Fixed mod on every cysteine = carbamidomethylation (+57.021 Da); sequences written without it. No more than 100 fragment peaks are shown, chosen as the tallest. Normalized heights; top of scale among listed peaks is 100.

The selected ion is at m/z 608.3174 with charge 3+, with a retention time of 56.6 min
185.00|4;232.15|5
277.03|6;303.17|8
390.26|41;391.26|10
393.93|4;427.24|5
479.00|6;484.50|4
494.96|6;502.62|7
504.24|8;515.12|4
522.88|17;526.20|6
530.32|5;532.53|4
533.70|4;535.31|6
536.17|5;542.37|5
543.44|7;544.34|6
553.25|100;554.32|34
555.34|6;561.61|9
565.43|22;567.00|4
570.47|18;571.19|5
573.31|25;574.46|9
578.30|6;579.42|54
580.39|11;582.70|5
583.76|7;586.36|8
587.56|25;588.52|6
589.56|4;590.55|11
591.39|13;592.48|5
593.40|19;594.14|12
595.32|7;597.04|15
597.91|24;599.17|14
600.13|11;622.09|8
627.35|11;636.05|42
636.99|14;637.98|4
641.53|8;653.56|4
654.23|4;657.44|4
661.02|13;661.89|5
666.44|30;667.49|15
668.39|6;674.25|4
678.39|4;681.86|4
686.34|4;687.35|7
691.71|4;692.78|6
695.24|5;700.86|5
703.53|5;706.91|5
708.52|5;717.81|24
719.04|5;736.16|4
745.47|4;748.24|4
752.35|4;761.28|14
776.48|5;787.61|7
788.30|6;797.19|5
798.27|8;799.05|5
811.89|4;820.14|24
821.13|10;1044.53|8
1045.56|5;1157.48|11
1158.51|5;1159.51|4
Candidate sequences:
1. AIAERLDCDLLYSAGR (99%)
Mods: only the fixed ones | Error: +14.3 ppm | Intensity explained: 43% | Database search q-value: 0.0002 | Observed mass: 1821.930 Da
Peak labels: 232.15 [y2 +GR], 303.17 [y3 +A], 390.26 [y4 +S], 553.25 [y5 +Y], 666.44 [y6 +L], 820.14 [y14 2+], 1044.53 [b9], 522.88 [b9 2+], 1157.48 [b10 +L], 579.42 [b10 2+], 636.05 [b11 2+ +L], 717.81 [b12 2+ +Y], 535.31 [y5-H2O], 570.47 [b10-H2O 2+], 391.26 [y4 isotope], 554.32 [y5 isotope], 667.49 [y6 isotope], 1045.56 [b9 isotope], 1158.51 [b10 isotope]

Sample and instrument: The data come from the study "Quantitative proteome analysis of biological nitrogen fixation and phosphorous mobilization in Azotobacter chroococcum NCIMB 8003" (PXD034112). Cells washed in phosphate buffer, sonicated, proteins precipitated with 2D Clean-Up kit, resuspended in urea buffer; label-free LC-MS/MS on Orbitrap Fusion. Sample details: organism: Azotobacter chroococcum; strain: NCIMB 8003; material: cells. Proteins were proteolysed with trypsin. Tandem mass spectra were obtained on Orbitrap Fusion by means of CID fragmentation. Fragment masses are of low resolution, good to about 0.5 m/z.